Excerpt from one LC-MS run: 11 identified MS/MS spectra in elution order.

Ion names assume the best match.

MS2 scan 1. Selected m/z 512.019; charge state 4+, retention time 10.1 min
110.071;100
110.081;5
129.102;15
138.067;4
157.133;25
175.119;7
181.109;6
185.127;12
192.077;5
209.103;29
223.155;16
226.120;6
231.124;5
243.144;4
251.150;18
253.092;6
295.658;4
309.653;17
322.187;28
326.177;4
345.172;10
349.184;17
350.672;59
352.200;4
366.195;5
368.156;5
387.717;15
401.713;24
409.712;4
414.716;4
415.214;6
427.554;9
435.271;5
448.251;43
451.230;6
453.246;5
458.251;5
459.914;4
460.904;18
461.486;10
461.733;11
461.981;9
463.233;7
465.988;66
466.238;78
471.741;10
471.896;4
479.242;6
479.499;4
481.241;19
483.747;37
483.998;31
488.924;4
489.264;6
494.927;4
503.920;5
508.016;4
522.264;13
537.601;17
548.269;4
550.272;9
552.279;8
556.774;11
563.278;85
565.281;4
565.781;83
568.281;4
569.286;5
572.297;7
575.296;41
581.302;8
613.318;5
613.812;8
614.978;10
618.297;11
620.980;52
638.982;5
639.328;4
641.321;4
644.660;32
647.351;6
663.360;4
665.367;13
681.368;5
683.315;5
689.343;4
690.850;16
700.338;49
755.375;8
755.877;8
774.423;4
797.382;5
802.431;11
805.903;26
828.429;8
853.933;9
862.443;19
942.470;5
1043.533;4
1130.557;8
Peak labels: {"H immonium": 110.071, "a2": 157.133, "y1": 175.119, "AH-CO internal": 181.109, "b2": 185.127, "AH internal": 209.103, "HL-CO internal": 223.155, "NK internal": 243.144, "HL internal": 251.150, "HD internal": 253.092, "b3": 322.187, "y3": 349.184, "y6++": 350.672, "HLT internal": 352.200, "TEH internal": 368.156, "b7++": 401.713, "y7++": 414.716, "y11+++": 415.214, "b4": 435.271, "y4": 448.251, "b8++": 458.251, "y12+++": 460.904, "y8-NH3++": 463.233, "y16++++": 465.988, "y16++++ 13C": 466.238, "y8++": 471.741, "HLTE internal": 481.241, "y17++++": 483.747, "y17++++ 13C": 483.998, "b13+++": 494.927, "y13+++": 503.920, "y9++": 522.264, "y14+++": 537.601, "y10-H2O++": 556.774, "y5": 563.278, "y10++": 565.781, "y15+++": 575.296, "y11-H2O++": 613.318, "y11-NH3++": 613.812, "y16+++": 620.980, "y17+++": 644.660, "b6-H2O": 647.351, "b6": 665.367, "y6-NH3": 683.315, "y12++": 690.850, "y6": 700.338, "y13++": 755.375, "y13++ 13C": 755.877, "a7": 774.423, "y14-NH3++": 797.382, "b7": 802.431, "y14++": 805.903, "y7": 828.429, "y15-NH3++": 853.933, "y15++": 862.443, "y8": 942.470, "y9": 1043.533, "y10": 1130.557}
Interpretation: IAHLTEHLSTNKHDVSSR 99%
Modified residues: none
Monoisotopic mass: 2044.0450 Da
Matched intensity: 82%
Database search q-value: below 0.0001
From protein: Small ribosomal subunit protein uS15 (rpsO, B2UNB0)
Position in protein: 31-48

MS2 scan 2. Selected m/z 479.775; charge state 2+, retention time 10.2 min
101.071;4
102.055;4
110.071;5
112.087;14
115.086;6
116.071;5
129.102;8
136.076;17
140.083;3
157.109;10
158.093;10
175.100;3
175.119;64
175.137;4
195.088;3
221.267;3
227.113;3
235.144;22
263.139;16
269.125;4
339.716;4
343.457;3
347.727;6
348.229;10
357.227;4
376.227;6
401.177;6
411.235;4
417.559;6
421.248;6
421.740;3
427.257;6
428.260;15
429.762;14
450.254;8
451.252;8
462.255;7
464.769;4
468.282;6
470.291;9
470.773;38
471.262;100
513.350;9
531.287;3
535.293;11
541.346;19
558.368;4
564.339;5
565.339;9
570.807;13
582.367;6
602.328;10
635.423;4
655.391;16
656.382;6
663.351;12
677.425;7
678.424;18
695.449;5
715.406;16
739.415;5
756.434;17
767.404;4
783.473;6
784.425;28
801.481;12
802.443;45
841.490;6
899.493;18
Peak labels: {"E immonium": 102.055, "R-NH3 immonium": 112.087, "y1-H2O": 157.109, "y1-NH3": 158.093, "y1": 175.119, "b2-NH3": 227.113, "b3": 357.227, "y3-NH3": 401.177, "b4-NH3": 411.235, "b4": 428.260, "p-H2O++": 470.773, "p-NH3++": 471.262, "a5": 513.350, "y4": 531.287, "b5": 541.346, "y5": 602.328, "b6": 655.391, "y6": 715.406, "a7": 756.434, "b7-NH3": 767.404, "b7": 784.425, "y7": 802.443}
Interpretation: RSLAINER 99%
Modified residues: none
Monoisotopic mass: 957.5356 Da
Matched intensity: 55%
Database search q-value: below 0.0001
From protein: ATP-dependent zinc metalloprotease FtsH (ftsH, B2UMY1)
Position in protein: 540-547

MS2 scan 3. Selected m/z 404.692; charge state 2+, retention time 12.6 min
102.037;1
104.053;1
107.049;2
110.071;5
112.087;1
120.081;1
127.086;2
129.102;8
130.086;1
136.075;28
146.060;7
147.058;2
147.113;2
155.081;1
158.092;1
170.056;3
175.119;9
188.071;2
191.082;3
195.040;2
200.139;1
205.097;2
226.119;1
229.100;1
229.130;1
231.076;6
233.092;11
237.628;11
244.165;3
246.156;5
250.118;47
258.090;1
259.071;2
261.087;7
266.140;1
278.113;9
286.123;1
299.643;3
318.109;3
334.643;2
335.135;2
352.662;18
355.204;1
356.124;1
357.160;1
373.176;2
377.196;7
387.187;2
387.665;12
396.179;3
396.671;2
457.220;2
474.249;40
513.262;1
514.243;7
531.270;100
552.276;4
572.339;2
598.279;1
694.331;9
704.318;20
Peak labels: {"M immonium": 104.053, "R-NH3 immonium": 112.087, "GP-CO internal": 127.086, "Y immonium": 136.075, "GP internal": 155.081, "y1-NH3": 158.092, "y1": 175.119, "PM internal": 229.100, "y2-NH3": 229.130, "y4++": 237.628, "y2": 246.156, "a2": 250.118, "b2-NH3": 261.087, "y5++": 266.140, "b2": 278.113, "GPM internal": 286.123, "b3-NH3": 318.109, "b3": 335.135, "GPMA internal": 357.160, "y3": 377.196, "p-NH3++": 396.179, "y4-NH3": 457.220, "y4": 474.249, "y5-NH3": 514.243, "y5": 531.270, "y6": 694.331}
Interpretation: NYGPMAR 99%
Modified residues: none
Monoisotopic mass: 807.3698 Da
Matched intensity: 68%
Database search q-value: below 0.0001
From protein: Alpha-2-macroglobulin domain protein (Amuc_1565, B2ULJ9)
Position in protein: 1241-1247

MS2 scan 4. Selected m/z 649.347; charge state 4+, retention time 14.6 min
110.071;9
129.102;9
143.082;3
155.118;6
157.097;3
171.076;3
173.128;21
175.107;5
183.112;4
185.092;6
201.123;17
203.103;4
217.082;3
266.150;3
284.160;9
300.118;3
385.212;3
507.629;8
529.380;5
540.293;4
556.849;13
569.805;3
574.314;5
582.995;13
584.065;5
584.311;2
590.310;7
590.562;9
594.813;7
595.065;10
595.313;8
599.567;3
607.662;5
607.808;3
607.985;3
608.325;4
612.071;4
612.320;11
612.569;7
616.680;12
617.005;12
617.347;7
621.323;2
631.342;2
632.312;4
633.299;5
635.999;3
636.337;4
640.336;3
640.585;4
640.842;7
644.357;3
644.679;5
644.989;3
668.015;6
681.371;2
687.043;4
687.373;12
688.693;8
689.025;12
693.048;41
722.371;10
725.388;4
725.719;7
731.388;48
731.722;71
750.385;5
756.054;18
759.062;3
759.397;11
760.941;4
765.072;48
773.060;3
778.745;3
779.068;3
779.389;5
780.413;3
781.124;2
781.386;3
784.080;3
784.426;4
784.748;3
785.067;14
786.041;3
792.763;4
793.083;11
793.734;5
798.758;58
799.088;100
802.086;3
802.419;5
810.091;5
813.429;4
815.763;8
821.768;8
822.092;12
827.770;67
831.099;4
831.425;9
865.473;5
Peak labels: {"H immonium": 110.071, "y1-H2O": 129.102, "a2": 173.128, "b2-H2O": 183.112, "b2": 201.123, "b3-H2O": 284.160, "b4-H2O": 385.212, "y12+++": 507.629, "y4": 529.380, "y9++": 556.849, "y14+++": 582.995, "y15+++": 616.680, "y17+++": 693.048, "y18+++": 731.388, "y18+++ 13C": 731.722, "y12++": 760.941, "y19+++": 765.072, "y20+++": 798.758, "y20+++ 13C": 799.088, "y21+++": 827.770, "y14-NH3++": 865.473}
Interpretation: LSTTDQTTPEHRDQIRADIIRK 90%
Modified residues: none
Monoisotopic mass: 2593.3572 Da
Matched intensity: 57%
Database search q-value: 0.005
From protein: ATP:guanido phosphotransferase (Amuc_0058, B2ULB5)
Position in protein: 325-346

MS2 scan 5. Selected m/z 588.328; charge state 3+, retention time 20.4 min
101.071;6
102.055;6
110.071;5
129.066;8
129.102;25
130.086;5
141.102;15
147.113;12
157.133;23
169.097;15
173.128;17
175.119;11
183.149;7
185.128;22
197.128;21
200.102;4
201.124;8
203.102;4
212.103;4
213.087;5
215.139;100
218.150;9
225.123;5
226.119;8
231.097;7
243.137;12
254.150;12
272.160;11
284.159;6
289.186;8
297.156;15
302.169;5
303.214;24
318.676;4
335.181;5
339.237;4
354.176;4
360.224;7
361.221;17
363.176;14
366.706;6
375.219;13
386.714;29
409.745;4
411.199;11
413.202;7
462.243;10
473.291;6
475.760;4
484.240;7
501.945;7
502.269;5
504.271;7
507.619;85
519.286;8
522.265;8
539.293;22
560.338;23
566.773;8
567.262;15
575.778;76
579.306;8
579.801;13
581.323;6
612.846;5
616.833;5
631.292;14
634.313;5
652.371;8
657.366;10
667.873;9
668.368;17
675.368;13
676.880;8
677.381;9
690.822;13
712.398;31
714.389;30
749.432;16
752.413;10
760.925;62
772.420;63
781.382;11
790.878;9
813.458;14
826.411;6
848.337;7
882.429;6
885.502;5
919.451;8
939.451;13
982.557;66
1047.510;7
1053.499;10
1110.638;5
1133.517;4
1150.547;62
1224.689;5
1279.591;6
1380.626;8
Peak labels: {"Q immonium": 101.071, "a1": 102.055, "y1-H2O": 129.102, "y1-NH3": 130.086, "y1": 147.113, "y2-NH3": 201.124, "a2": 215.139, "y2": 218.150, "b2-H2O": 225.123, "b2": 243.137, "y3-NH3": 272.160, "y3": 289.186, "PAQ internal": 297.156, "KPL internal": 339.237, "y4": 360.224, "y8++": 386.714, "PAQN internal": 411.199, "LPDS internal": 413.202, "PDSLA internal": 484.240, "y15+++": 507.619, "PAQNK internal": 539.293, "y6": 560.338, "y12++": 612.846, "y13-H2O++": 667.873, "y13-NH3++": 668.368, "y7": 675.368, "y13++": 676.880, "y13++ 13C": 677.381, "y14++": 712.398, "y15-NH3++": 752.413, "y15++": 760.925, "y8": 772.420, "y9": 885.502, "y10": 982.557, "y12": 1224.689}
Interpretation: EIPAQNKPLPDSLAAAK 99%
Modified residues: none
Monoisotopic mass: 1761.9625 Da
Matched intensity: 49%
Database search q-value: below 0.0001
From protein: ATPase associated with various cellular activities AAA_3 (Amuc_1170, B2URB0)
Position in protein: 323-339
Probably co-isolated: IASITEPNGTFDTDKR, charge 3, m/z 588.96; its peaks: y1 175.119, b2 185.128, y2 303.214, y4 519.286, y5 634.313, y6 781.382, y7 882.429, y8 939.451, y9 1053.499, y10 1150.547, y11 1279.591

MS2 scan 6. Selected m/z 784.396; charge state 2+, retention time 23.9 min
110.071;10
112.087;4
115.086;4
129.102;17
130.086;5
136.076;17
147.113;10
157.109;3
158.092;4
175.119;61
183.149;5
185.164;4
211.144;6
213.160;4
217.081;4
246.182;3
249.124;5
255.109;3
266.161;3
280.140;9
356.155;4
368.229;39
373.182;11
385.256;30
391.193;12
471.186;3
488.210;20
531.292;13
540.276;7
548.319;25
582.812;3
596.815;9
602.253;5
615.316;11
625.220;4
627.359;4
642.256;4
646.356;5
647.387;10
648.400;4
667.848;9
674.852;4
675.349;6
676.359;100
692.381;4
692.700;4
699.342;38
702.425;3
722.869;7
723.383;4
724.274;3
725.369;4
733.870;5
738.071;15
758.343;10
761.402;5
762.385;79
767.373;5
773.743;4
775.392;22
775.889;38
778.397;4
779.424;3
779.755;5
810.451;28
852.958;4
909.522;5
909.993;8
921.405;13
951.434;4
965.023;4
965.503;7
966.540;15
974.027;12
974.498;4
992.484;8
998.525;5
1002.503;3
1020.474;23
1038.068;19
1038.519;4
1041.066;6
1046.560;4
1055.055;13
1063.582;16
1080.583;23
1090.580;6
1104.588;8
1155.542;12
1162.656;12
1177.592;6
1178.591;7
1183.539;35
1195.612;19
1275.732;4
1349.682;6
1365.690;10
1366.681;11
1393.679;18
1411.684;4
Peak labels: {"R-NH3 immonium": 112.087, "Y immonium": 136.076, "y1-H2O": 157.109, "y1-NH3": 158.092, "y1": 175.119, "PL-CO internal": 183.149, "PL internal": 211.144, "b2": 217.081, "b3-NH3": 356.155, "y3-NH3": 368.229, "b3": 373.182, "y3": 385.256, "b4-NH3": 471.186, "b4": 488.210, "y4-NH3": 531.292, "y4": 548.319, "b5": 602.253, "y5": 647.387, "y11-NH3++": 667.848, "y11++": 676.359, "y12++": 733.870, "b7": 758.343, "p-H2O++": 775.392, "p-NH3++": 775.889, "y6": 810.451, "y7": 909.522, "b8": 921.405, "y8": 966.540, "a9": 992.484, "b9": 1020.474, "y9": 1080.583, "a10": 1155.542, "y10-H2O": 1177.592, "y10-NH3": 1178.591, "b10": 1183.539, "y10": 1195.612, "b12": 1393.679}
Interpretation: TDRDNGVYVYPLR 99%
Modified residues: none
Monoisotopic mass: 1566.7791 Da
Matched intensity: 56%
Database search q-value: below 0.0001
From protein: DNA-directed RNA polymerase subunit beta (rpoB, B2UQY2)
Position in protein: 690-702

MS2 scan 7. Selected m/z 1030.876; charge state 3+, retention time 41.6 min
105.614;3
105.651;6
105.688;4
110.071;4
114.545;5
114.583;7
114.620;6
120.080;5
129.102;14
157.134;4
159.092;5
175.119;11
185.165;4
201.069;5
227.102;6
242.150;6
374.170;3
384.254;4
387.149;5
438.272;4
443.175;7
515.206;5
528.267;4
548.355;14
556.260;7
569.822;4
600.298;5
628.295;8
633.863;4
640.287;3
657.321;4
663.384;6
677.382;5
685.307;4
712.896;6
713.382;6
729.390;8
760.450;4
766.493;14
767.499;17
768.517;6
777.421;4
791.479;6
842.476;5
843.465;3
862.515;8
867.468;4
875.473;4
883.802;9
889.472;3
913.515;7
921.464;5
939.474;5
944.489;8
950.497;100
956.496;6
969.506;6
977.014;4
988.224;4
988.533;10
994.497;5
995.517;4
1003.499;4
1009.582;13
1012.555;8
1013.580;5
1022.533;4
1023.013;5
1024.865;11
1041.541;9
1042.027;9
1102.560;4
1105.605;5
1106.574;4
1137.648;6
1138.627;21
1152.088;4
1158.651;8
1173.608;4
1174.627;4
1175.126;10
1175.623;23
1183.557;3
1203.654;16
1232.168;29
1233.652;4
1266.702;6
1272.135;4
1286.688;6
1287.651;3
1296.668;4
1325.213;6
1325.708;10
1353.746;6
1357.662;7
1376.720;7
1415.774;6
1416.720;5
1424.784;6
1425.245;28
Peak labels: {"F immonium": 120.080, "W immonium": 159.092, "y1": 175.119, "b3": 242.150, "PCW internal": 387.149, "y4": 548.355, "y9++": 569.822, "a6": 600.298, "b6": 628.295, "y10++": 633.863, "PCWGPV internal": 640.287, "a7": 657.321, "y5": 663.384, "y11++": 677.382, "b7": 685.307, "y12++": 712.896, "y13++": 777.421, "y6": 791.479, "y7": 862.515, "y15-NH3++": 889.472, "y25+++": 950.497, "b19++": 977.014, "y8": 1009.582, "p-H2O+++": 1024.865, "y18++": 1041.541, "y19++": 1105.605, "y9": 1138.627, "y21++": 1203.654, "y22++": 1232.168, "b24++": 1272.135, "y23++": 1325.213, "y23++ 13C": 1325.708, "y11": 1353.746, "y24++": 1376.720, "y25-NH3++": 1416.720, "y12": 1424.784, "y25++": 1425.245}
Interpretation: AGIPCWGPVKESAQLEASKEFAKDFLLR 99%
Modified residues: none
Monoisotopic mass: 3089.6008 Da
Matched intensity: 51%
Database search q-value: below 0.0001
From protein: Phosphoribosylamine--glycine ligase (purD, B2UN65)
Position in protein: 85-112

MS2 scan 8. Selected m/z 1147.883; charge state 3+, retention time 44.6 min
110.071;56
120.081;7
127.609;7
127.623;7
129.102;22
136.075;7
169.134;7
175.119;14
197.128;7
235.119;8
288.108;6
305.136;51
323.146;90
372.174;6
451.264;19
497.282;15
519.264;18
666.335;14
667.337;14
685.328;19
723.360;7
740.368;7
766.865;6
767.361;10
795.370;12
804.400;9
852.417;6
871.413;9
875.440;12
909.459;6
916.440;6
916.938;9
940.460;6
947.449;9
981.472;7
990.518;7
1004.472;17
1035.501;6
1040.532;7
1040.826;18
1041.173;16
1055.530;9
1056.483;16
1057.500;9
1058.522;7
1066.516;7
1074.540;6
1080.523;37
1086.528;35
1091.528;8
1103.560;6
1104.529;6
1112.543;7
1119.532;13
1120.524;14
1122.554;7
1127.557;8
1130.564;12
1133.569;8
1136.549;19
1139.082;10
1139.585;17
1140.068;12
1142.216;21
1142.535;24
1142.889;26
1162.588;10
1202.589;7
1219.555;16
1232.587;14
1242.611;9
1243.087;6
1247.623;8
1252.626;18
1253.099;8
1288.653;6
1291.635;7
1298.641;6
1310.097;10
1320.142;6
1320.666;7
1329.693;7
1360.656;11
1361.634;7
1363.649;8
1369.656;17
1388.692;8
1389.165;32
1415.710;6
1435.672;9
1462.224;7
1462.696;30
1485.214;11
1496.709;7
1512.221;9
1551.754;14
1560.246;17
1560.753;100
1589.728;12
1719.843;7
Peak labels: {"H immonium": 110.071, "F immonium": 120.081, "Y immonium": 136.075, "y1": 175.119, "b3-H2O": 305.136, "b3": 323.146, "LEE internal": 372.174, "y3": 451.264, "b5": 519.264, "b6": 666.335, "y5": 667.337, "y11++": 685.328, "b7": 723.360, "y12++": 766.865, "y12++ 13C": 767.361, "y13++": 795.370, "y6": 804.400, "y7": 875.440, "y15++": 916.440, "y15++ 13C": 916.938, "y8": 1004.472, "p-NH3+++": 1142.216, "y10": 1232.587, "y21-H2O++": 1243.087, "y11": 1369.656, "y27-NH3++": 1551.754, "y27++": 1560.246, "y13": 1589.728}
Interpretation: GQHPVFGTDTQTVLEEIGYHLDEAHTDLYR 99%
Modified residues: none
Monoisotopic mass: 3440.6273 Da
Matched intensity: 36%
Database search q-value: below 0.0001
From protein: Glutamine amidotransferase class-II (Amuc_0458, B2UNI4)
Position in protein: 171-200

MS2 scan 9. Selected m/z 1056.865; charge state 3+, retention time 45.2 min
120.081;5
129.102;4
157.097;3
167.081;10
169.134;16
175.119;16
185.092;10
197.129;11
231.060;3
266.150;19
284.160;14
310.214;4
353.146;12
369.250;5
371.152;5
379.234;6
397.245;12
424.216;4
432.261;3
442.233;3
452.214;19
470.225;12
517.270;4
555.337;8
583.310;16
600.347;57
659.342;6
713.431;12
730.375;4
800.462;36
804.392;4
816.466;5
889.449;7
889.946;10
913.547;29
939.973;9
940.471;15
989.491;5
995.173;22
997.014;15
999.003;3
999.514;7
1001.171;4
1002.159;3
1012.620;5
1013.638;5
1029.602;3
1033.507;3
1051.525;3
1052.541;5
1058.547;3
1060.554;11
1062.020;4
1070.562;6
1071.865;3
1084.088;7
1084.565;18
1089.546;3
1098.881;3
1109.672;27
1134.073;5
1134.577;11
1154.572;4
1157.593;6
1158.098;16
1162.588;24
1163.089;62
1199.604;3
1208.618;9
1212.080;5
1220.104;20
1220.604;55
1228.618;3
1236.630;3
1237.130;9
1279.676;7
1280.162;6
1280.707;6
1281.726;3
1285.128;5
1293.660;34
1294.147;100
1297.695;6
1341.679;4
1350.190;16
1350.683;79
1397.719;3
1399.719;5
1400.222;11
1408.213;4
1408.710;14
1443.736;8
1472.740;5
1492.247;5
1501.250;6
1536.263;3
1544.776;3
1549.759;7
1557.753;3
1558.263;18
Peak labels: {"F immonium": 120.081, "y1": 175.119, "b4-H2O": 353.146, "b4": 371.152, "a5": 442.233, "b5-H2O": 452.214, "b5": 470.225, "y4": 517.270, "b6": 583.310, "b7": 730.375, "y13++": 804.392, "y15++": 889.449, "y15++ 13C": 889.946, "y16++": 939.973, "y16++ 13C": 940.471, "y18-H2O++": 1051.525, "y18++": 1060.554, "y19++": 1134.073, "y19++ 13C": 1134.577, "y20++": 1162.588, "y20++ 13C": 1163.089, "y21++": 1220.104, "y21++ 13C": 1220.604, "y22-NH3++": 1285.128, "y23-NH3++": 1341.679, "y23++": 1350.190, "y24++": 1399.719, "y24++ 13C": 1400.222, "b15-NH3": 1544.776}
Interpretation: ADPSVLFDGFQLTGLNNVSYREVEQVDR 90%
Modified residues: none
Monoisotopic mass: 3167.5524 Da
Matched intensity: 32%
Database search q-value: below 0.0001
From protein: starch synthase (Amuc_1869, B2UN72)
Position in protein: 45-72
Probably co-isolated: AWAGERPVSILTDDETVRGIFTGIDDQGNPVLSLPAGTVR, charge 4, m/z 1056.55; its peaks: y4 432.261, y6 600.347, y7 713.431, y8 800.462, y9 913.547, y10 1012.620, y11 1109.672

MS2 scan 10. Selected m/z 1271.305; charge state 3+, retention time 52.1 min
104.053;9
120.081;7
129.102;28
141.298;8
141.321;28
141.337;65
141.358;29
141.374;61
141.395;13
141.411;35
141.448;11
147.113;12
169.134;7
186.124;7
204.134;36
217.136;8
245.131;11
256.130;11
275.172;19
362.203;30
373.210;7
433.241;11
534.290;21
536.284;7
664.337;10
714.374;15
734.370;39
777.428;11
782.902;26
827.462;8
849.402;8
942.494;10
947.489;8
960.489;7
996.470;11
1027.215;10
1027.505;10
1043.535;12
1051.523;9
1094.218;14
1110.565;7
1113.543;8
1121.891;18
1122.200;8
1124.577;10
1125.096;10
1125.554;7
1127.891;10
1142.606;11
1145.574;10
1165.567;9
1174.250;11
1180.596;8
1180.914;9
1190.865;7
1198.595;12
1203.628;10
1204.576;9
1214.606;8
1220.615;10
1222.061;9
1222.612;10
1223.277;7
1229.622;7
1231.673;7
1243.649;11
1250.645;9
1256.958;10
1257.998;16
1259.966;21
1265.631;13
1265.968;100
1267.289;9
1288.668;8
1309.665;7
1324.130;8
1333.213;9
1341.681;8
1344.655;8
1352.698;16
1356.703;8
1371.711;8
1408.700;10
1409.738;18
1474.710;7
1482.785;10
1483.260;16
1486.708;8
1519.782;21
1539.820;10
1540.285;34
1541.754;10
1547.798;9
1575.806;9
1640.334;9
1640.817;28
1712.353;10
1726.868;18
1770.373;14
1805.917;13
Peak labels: {"F immonium": 120.081, "y1-H2O": 129.102, "y1": 147.113, "y2-H2O": 186.124, "y2": 204.134, "b3-H2O": 256.130, "y3": 275.172, "y4": 362.203, "b4": 373.210, "y5": 433.241, "y6": 534.290, "y8": 734.370, "y15++": 782.902, "y9": 849.402, "y18++": 947.489, "y10": 996.470, "b20++": 1124.577, "b22-NH3++": 1222.612, "p-NH3+++": 1265.631, "b12-H2O": 1352.698, "y14": 1408.700, "y15-NH3": 1547.798}
Interpretation: ATTVKEVLNREEASFNETLDRGLELFDAETASAGK 90%
Modified residues: none
Monoisotopic mass: 3810.8912 Da
Matched intensity: 24%
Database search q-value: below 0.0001
From protein: Alanine--tRNA ligase (alaS, B2UKT4)
Position in protein: 385-419

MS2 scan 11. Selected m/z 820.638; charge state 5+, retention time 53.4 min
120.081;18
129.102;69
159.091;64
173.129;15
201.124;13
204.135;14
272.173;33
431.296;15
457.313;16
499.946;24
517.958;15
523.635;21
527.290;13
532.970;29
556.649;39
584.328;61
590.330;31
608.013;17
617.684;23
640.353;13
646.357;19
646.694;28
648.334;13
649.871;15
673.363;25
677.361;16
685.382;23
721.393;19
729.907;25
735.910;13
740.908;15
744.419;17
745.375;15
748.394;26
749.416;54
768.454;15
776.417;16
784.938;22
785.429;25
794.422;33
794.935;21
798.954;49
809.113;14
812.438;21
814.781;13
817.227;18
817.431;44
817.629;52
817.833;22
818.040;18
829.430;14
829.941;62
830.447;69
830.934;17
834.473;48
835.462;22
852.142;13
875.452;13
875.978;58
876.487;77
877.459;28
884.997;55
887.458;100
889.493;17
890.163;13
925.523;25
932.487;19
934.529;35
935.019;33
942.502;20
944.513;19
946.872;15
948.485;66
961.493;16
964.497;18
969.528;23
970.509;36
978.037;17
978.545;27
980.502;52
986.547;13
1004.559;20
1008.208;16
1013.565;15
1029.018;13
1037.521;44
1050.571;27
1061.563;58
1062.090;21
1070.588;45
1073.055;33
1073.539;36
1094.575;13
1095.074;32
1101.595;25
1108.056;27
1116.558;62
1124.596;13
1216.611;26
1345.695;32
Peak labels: {"y1-H2O": 129.102, "W immonium": 159.091, "IS-CO internal": 173.129, "IS internal": 201.124, "y2": 204.135, "y4": 431.296, "b4": 457.313, "b14+++": 499.946, "b15+++": 532.970, "b16+++": 556.649, "b17+++": 590.330, "b12++": 649.871, "y13++": 673.363, "y6": 677.361, "b13++": 685.382, "y14-NH3++": 721.393, "y14++": 729.907, "b14-NH3++": 740.908, "y7": 748.394, "b14++": 749.416, "b7": 768.454, "y15-H2O++": 785.429, "y15++": 794.422, "b15++": 798.954, "p-NH3^5": 817.227, "p-NH3^5 13C": 817.431, "p-NH3^5 13C2": 817.629, "p-NH3^5 13C3": 817.833, "y16++": 829.941, "y16++ 13C": 830.447, "b16++": 834.473, "b17-H2O++": 875.978, "b17-NH3++": 876.487, "y8": 877.459, "b17++": 884.997, "y17++": 887.458, "b18-H2O++": 925.523, "b18++": 934.529, "y9": 948.485, "b19-NH3++": 969.528, "b19++": 978.037, "b19++ 13C": 978.545, "y18++": 980.502, "b20-H2O++": 1004.559, "b20++": 1013.565, "y19-NH3++": 1029.018, "y19++": 1037.521, "y10": 1061.563, "b21-NH3++": 1062.090, "b21++": 1070.588, "y20++": 1073.055, "y21-NH3++": 1108.056, "y21++": 1116.558, "y23++": 1216.611, "y13": 1345.695}
Interpretation: KISKPVDSSKEVAQVATVSANWDAEIGNIIAEAMDKVGK 99%
Modified residues: none
Monoisotopic mass: 4098.1307 Da
Matched intensity: 68%
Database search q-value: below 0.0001
From protein: Chaperonin GroEL (groEL, B2UKV8)
Position in protein: 132-170

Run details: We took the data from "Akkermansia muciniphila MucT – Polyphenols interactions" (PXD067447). Source organism: Akkermansia muciniphila ATCC BAA-835. Experimental condition: strain: MucT (ATCC BAA-835); material: cells; medium: basal medium; treatment: vehicle control; time: 21 h. Protease for the digest: trypsin. Peptides were fragmented with HCD and the spectra were recorded on Orbitrap Exploris 480.